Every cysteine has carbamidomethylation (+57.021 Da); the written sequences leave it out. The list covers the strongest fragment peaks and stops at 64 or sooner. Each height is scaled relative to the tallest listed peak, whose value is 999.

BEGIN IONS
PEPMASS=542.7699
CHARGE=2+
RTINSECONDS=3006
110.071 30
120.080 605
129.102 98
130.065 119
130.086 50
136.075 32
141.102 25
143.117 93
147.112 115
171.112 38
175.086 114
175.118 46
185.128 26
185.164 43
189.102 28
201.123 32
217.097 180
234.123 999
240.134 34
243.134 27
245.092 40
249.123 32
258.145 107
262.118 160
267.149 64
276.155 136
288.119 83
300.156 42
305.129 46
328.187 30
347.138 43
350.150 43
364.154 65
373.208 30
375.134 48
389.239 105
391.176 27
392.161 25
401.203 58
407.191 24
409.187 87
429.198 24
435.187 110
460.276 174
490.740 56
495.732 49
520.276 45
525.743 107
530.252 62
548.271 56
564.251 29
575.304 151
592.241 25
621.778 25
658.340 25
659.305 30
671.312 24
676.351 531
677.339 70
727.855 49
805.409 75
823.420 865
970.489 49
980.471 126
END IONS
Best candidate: NFFTDALEK
Match confidence: almost certain
Formula: C50H73N11O16; Calculated monoisotopic mass: 1083.5237 Da; Precursor error: +1.4 ppm; Matched intensity: 71%; Backbone bonds with an ion: 8 of 8
Peaks accounted for: 234.123 a2, 823.420 y7, 120.080 imm. F, 676.351 y6, 460.276 y4, 262.118 b2, 575.304 y5, 276.155 y2, 147.112 y1, 435.187 internal FTDA, 258.145 y2-H2O, 389.239 y3, 129.102 y1-H2O, 409.187 b3, 288.119 internal TDA, 805.409 y7-H2O, 401.203 internal TDAL, 130.086 y1-NH3, 970.489 y8, 300.156 internal DAL, 245.092 b2-NH3, 249.123 internal FT, 391.176 b3-H2O, 243.134 internal LE, 185.128 internal AL, 392.161 b3-NH3, 658.340 y6-H2O, 429.198 internal DALE

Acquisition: The sample: organism: Dichocoenia stokesii; material: coral nubbin (tissue with skeleton). The digest was prepared with trypsin. The peptides were measured on Orbitrap Fusion Lumos.